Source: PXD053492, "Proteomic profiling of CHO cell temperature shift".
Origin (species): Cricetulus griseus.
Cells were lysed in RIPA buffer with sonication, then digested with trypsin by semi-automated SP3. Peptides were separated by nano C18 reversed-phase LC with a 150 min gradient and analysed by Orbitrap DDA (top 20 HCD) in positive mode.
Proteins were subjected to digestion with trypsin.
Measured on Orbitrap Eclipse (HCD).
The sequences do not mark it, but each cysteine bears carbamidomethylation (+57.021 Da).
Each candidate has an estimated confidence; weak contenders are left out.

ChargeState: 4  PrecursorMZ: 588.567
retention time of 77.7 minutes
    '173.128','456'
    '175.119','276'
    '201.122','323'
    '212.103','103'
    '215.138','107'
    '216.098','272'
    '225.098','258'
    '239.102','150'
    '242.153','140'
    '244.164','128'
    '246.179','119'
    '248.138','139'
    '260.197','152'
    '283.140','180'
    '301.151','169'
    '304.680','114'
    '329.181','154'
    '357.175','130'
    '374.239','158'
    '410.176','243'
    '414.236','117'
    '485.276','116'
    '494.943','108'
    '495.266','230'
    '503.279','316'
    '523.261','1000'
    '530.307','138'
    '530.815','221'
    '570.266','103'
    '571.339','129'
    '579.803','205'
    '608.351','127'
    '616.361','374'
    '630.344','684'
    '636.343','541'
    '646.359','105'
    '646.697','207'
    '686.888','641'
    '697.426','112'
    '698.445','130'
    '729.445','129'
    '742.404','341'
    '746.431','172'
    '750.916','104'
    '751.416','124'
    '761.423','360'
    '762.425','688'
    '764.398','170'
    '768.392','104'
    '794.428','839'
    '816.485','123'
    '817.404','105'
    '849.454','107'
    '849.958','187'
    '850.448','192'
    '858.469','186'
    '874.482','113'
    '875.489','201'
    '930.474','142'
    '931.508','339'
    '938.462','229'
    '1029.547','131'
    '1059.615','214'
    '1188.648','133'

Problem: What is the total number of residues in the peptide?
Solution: Peptide length = 21 residues.

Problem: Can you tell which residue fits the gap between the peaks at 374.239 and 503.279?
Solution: The separation is 129.040, consistent with glutamate (E) at residue mass 129.043.

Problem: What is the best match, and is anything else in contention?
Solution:
1. SHQGLLQSQLAEKDSLIENLK (99%)

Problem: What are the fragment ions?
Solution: 173.128 int(SL-CO), 201.122 int(SL), 216.098 int(QS), 225.098 b2, 260.197 y2, 329.181 int(LQS), 357.175 int(IEN), 374.239 y3, 410.176 b4, 485.276 y4-H2O, 495.266 a5, 503.279 y4, 523.261 b5, 530.307 y9(2+), 608.351 a6, 616.361 y5, 630.344 y11(2+), 636.343 b6, 686.888 y12(2+), 729.445 y6, 742.404 y13-NH3(2+), 750.916 y13(2+), 751.416 y13(2+) M+1, 764.398 b7, 768.392 b14(2+), 794.428 y14(2+), 816.485 y7, 849.454 y15-H2O(2+), 849.958 y15-NH3(2+), 858.469 y15(2+), 931.508 y8, 1059.615 y9, 1188.648 y10

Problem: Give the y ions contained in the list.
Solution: y2, y3, y4, y5, y6, y7, y8, y9, y10, y11, y12, y13, y14 and y15.